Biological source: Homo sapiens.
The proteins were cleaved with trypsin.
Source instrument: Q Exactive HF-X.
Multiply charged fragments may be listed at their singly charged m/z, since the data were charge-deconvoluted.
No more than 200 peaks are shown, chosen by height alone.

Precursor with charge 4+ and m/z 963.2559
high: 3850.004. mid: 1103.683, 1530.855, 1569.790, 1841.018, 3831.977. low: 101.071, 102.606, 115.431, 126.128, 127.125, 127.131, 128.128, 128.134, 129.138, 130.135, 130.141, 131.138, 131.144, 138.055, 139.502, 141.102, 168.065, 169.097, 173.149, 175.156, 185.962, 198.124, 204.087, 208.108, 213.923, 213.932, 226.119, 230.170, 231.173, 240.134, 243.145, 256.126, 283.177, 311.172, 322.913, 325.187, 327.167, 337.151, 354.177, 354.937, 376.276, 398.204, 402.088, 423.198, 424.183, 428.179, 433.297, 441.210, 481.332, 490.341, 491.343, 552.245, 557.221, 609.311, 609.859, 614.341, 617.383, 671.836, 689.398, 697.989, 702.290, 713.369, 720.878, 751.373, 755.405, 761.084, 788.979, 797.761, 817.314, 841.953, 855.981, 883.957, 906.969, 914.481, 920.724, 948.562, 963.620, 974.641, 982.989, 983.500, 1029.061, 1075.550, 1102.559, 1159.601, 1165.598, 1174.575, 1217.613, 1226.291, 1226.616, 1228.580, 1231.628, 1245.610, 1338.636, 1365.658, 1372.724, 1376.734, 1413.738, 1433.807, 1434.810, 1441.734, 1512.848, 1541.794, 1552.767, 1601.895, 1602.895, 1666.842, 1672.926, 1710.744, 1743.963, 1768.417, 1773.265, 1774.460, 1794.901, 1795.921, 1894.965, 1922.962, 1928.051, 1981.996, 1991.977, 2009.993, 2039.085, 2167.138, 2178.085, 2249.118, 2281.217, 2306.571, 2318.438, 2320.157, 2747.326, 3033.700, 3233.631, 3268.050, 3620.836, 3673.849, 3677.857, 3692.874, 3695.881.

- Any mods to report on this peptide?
  Yes, it is modified: acetylation on the N-terminus, a TMT 6/10/11-plex tag on K8, a TMT 6/10/11-plex tag on K27 and a TMT 6/10/11-plex tag on K31.

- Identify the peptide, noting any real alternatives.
  (ac)-MEEGGRDK(tmt)APVQPQQSPAAAPGGTDEK(tmt)PSGK(tmt)
Match probability: 99%

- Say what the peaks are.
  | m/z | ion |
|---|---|
| 101.071 | imm Q |
| 126.128 | tag reporter |
| 127.125 | tag reporter |
| 127.131 | tag reporter |
| 128.128 | tag reporter |
| 128.134 | tag reporter |
| 129.138 | tag reporter |
| 130.135 | tag reporter |
| 130.141 | tag reporter |
| 131.138 | tag reporter |
| 131.144 | tag reporter |
| 141.102 | internal AP-CO |
| 169.097 | internal AP |
| 198.124 | internal QP-CO |
| 226.119 | internal QP |
| 230.170 | cleaved tag |
| 231.173 | cleaved tag isotope |
| 240.134 | internal PAA |
| 311.172 | internal PAAA |
| 325.187 | internal PVQ |
| 327.167 | internal SPAA |
| 354.177 | internal QPQ |
| 376.276 | y1 |
| 428.179 | internal PGGTD |
| 433.297 | y2 |
| 441.210 | internal PQQS |
| 557.221 | internal PGGTDE |
| 609.859 | y7^2+ |
| 614.341 | y15^3+ |
| 617.383 | y4 |
| 671.836 | b10^2+ |
| 702.290 | b6 |
| 761.084 | y19^3+ |
| 817.314 | b7 |
| 974.641 | y5 |
| 1103.683 | y6 |
| 1174.575 | b8 |
| 1217.613 | a9 |
| 1228.580 | b9-NH3 |
| 1245.610 | b9 |
| 1365.658 | b25-NH3^2+ |
| 1413.738 | a11 |
| 1433.807 | y10 |
| 1434.810 | y10 isotope |
| 1441.734 | b11 |
| 1512.848 | y11-H2O |
| 1530.855 | y11 |
| 1541.794 | a12 |
| 1552.767 | b12-NH3 |
| 1569.790 | b12 |
| 1601.895 | y12 |
| 1602.895 | y12 isotope |
| 1666.842 | b13 |
| 1672.926 | y13 |
| 1743.963 | y14 |
| 1774.460 | y29^2+ |
| 1794.901 | b14 |
| 1841.018 | y15 |
| 1894.965 | a15 |
| 1922.962 | b15 |
| 1928.051 | y16 |
| 1981.996 | a16 |
| 1991.977 | b16-H2O |
| 2009.993 | b16 |
| 2039.085 | y17-NH3 |
| 2167.138 | y18-NH3 |
| 2178.085 | b18 |
| 2249.118 | b19 |
| 2281.217 | y19 |
| 2320.157 | b20 |
| 2747.326 | b25 |
| 3033.700 | y24 |
| 3233.631 | b27 |
| 3850.004 | precursor |

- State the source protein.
  26S proteasome non-ATPase regulatory subunit 2 (PSMD2, Q13200), residues 1 to 31.

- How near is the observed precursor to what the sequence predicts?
  Theory gives m/z 963.2557; the error is then +0.2 ppm.

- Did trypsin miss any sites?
  2, C-terminal to R6 and K8.